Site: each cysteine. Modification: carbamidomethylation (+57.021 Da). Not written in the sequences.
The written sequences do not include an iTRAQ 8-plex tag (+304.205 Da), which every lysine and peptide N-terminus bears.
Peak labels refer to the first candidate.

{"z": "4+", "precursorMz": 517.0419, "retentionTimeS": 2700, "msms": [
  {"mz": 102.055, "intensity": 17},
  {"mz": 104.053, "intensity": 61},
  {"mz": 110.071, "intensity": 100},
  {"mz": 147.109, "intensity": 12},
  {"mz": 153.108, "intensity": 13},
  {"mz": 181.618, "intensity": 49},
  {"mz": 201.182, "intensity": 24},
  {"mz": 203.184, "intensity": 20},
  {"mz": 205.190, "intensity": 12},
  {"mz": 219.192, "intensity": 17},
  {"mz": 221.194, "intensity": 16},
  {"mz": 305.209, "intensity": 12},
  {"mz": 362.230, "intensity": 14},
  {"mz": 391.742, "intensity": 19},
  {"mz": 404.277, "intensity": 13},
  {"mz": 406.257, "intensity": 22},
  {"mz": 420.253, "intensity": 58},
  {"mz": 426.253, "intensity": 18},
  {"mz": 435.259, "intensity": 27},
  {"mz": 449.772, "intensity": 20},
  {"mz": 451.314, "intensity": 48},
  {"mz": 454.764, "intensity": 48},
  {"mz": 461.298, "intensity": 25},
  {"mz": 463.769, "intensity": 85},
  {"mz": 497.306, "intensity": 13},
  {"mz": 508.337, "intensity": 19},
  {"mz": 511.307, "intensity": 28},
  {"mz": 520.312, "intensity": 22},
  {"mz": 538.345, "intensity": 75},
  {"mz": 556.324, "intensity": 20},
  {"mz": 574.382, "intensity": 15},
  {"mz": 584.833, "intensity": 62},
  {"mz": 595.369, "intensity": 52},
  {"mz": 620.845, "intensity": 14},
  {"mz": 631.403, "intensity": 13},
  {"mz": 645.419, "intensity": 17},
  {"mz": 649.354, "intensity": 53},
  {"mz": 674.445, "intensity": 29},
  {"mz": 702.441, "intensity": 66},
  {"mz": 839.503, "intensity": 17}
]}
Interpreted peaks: nothing assigned
Best hit: none found

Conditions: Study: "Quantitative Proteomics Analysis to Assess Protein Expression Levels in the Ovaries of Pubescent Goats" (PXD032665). The biological material was derived from Capra hircus. Ovarian proteins extracted, trypsin digested, iTRAQ labelled and pooled; Easy-nLC 1200 C18 nano-LC (60 min gradient) coupled to Orbitrap Exploris 480, nano-ESI positive, data-dependent acquisition with HCD. Recorded for this sample: strain: Anhui white goat; material: ovary; itraq mix: prepubertal and pubertal ovaries. Peptides were generated by digestion with trypsin.